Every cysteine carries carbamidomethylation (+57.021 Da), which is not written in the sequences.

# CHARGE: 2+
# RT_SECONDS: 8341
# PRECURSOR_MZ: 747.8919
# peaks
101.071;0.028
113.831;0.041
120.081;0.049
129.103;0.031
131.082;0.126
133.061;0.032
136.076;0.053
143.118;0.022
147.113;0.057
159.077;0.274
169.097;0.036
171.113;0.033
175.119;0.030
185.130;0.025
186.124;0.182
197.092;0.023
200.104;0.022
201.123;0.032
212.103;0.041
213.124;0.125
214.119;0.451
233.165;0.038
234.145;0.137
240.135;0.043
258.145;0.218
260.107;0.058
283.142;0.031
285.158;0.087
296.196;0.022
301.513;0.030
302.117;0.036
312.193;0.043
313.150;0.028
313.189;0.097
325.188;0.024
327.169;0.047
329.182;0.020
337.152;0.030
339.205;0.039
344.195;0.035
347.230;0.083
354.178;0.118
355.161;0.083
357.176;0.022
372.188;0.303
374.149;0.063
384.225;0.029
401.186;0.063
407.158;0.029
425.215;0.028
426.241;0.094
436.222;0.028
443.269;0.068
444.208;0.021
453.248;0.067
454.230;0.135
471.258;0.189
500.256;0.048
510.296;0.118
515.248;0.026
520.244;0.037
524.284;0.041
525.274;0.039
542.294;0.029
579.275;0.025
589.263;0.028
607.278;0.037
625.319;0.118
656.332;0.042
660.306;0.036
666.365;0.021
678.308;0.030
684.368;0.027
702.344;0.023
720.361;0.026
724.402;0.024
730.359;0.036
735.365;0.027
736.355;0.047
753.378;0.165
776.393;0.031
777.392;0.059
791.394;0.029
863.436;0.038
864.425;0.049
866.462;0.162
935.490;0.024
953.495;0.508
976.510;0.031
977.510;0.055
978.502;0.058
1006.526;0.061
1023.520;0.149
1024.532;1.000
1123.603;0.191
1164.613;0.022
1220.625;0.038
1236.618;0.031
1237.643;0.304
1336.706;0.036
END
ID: SAVNVASIQDYLSK
Chance of being right: 99%
Modifications: none; Elemental formula: C65H107N17O23; Theoretical neutral mass: 1493.7726 Da; Mass error: -2.2 ppm; Backbone bonds with an ion: 12 of 13; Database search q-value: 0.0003; Protein: NBAS subunit of NRZ tethering complex (NBAS, A0A8V0XHP1); Protein positions: 567-580; Neutral mass: 1493.769 Da
Fragment annotation:
147.113 y1 +K
234.145 y2 +S
347.230 y3 +L
510.296 y4 +Y
625.319 y5 +D
753.378 y6 +Q
866.462 y7 +I
953.495 y8 +S
1024.532 y9 +A
1123.603 y10 +V
1237.643 y11 +N
1336.706 y12 +V
159.077 b2 +SA
258.145 b3 +V
372.188 b4 +N
471.258 b5 +V
542.294 b6 +A
129.103 y1-18
735.365 y6-18
736.355 y6-17
935.490 y8-18
1006.526 y9-18
1220.625 y11-17
240.135 b3-18
354.178 b4-18
355.161 b4-17
453.248 b5-18
454.230 b5-17
524.284 b6-18
724.402 b8-18
131.082 a2
344.195 a4
143.118 int AV-28
171.113 int AV
186.124 int VN-28
201.123 int SI
214.119 int VN
285.158 int AVN
313.189 int VNV
329.182 int SIQ
357.176 int IQD
384.225 int AVNV
407.158 int QDY
444.208 int SIQD
520.244 int IQDY
101.071 immonium Q
136.076 immonium Y

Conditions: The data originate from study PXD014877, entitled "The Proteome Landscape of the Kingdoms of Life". Experimental condition: organism: Gallus gallus; fraction: high-pH fraction 7. Proteins were proteolysed with trypsin. The instrument was Q Exactive, and the fragmentation method was HCD.